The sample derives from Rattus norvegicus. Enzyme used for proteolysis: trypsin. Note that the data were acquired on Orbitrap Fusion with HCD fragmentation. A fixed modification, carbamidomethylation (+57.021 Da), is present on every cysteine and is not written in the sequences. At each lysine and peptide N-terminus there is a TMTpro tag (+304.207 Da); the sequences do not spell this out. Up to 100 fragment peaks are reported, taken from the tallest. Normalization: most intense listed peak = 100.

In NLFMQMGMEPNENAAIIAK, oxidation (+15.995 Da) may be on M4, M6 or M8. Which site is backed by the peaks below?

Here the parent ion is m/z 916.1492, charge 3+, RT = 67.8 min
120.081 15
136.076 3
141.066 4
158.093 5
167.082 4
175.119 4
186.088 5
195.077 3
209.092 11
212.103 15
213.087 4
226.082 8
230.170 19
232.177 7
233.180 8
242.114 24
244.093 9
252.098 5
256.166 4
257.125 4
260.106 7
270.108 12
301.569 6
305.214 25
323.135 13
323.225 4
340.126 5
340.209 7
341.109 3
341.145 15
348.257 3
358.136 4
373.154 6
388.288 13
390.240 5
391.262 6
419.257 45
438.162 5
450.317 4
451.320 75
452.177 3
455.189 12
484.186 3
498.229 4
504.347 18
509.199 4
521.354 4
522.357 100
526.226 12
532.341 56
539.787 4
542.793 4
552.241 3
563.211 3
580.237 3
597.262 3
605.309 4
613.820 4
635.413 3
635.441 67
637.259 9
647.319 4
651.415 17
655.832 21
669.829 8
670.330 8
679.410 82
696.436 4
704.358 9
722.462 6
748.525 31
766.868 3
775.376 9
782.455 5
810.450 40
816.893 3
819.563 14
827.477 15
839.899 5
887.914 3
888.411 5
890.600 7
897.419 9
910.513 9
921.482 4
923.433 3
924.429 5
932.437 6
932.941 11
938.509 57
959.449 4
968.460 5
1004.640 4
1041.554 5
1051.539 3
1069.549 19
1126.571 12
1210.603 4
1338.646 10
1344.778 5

The site of modification is M8; the peptide is NLFMQMGM[Oxidation]EPNENAAIIAK. Evidence: b(6) at 1069.549 and b(7) at 1126.571. Fits M8. Does not fit M6. b(4) at 810.450, b(5) at 938.509 and b(6) at 1069.549 will fit M8 but will not fit M4.

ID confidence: high
Explained peaks: 120.081 [immonium F] | 158.093 [int. NA-CO] | 186.088 [int. NA] | 212.103 [int. PN] | 226.082 [int. NE-H2O] | 244.093 [int. NE] | 256.166 [int. AAI] | 257.125 [int. NAA] | 260.106 [int. MQ] | 305.214 [whole tag] | 323.135 [int. EPN-H2O] | 340.126 [int. NEN-H2O] | 341.145 [int. EPN] | 358.136 [int. NEN] | 391.262 [a(1)] | 419.257 [b(1)] | 451.320 [y(1)] | 455.189 [int. PNEN] | 504.347 [a(2)] | 522.357 [y(2)] | 526.226 [int. PNENA] | 532.341 [b(2)] | 597.262 [int. PNENAA] | 635.441 [y(3)] | 651.415 [a(3)] | 679.410 [b(3)] | 748.525 [y(4)] | 782.455 [a(4)] | 810.450 [b(4)] | 819.563 [y(5)] | 890.600 [y(6)] | 910.513 [a(5)] | 921.482 [b(5)-NH3] | 938.509 [b(5)] | 1004.640 [y(7)] | 1041.554 [a(6)] | 1051.539 [b(6)-H2O] | 1069.549 [b(6)] | 1126.571 [b(7)] | 1338.646 [b(9)-CH4SO] | 1344.778 [y(10)]